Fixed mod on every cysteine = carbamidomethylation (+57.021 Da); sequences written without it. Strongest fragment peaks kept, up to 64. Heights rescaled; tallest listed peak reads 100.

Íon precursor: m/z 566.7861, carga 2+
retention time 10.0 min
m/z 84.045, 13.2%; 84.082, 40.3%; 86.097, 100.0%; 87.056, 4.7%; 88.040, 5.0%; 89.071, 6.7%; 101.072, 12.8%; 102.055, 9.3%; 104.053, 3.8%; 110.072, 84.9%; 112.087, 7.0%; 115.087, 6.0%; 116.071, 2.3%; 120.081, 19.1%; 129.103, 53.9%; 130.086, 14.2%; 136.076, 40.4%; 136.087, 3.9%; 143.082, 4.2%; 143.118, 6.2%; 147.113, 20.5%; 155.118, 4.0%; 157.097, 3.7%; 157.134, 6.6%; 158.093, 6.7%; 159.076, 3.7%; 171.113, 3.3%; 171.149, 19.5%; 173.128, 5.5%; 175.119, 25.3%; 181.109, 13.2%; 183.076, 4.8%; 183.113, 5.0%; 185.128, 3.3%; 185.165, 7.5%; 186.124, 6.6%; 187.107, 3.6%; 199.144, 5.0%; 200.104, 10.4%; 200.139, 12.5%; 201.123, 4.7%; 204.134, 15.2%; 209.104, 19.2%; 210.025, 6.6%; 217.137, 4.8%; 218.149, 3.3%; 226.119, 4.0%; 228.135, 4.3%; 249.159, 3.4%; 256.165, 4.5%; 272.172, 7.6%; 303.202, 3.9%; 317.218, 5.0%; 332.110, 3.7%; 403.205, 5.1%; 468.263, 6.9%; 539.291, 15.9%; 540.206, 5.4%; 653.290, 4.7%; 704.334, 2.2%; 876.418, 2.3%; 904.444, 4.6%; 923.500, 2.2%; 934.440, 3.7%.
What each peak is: 84.05 immonium E-H2O, 84.08 immonium K-NH3, 86.10 immonium L/I, 88.04 immonium D, 102.06 immonium E, 110.07 immonium H, 129.10 y1-H2O+, 130.09 y1-NH3+, 136.08 immonium Y, 143.12 int. LG-CO, 147.11 y1+, 159.08 int. AS, 171.11 int. LG, 181.11 a2+, 186.12 y2-H2O+, 187.11 y2-NH3+, 204.13 y2+, 209.10 b2+, 317.22 y3+, 332.11 int. SDE, 540.21 b5+, 653.29 b6+
Proposed sequence: HASDEIYLGK (0.99)
Share of listed intensity explained: 63% | Bonds covered: 6 of 9 | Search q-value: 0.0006 | Taxon: Glycine max | Precursor neutral mass: 1131.558 Da | Order not fixed by the main ion series: H1-A2, S3-E5

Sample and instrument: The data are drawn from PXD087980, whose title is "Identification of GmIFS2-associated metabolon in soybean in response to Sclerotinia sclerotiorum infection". Organism: Glycine max. Recorded for this sample: strain: Williams 82; material: stem; genotype: GmIFS2-YFP transgenic; treatment: Sclerotinia sclerotiorum infection; extract: anti-GFP co-immunoprecipitation. Protease: trypsin. The data come from Q Exactive.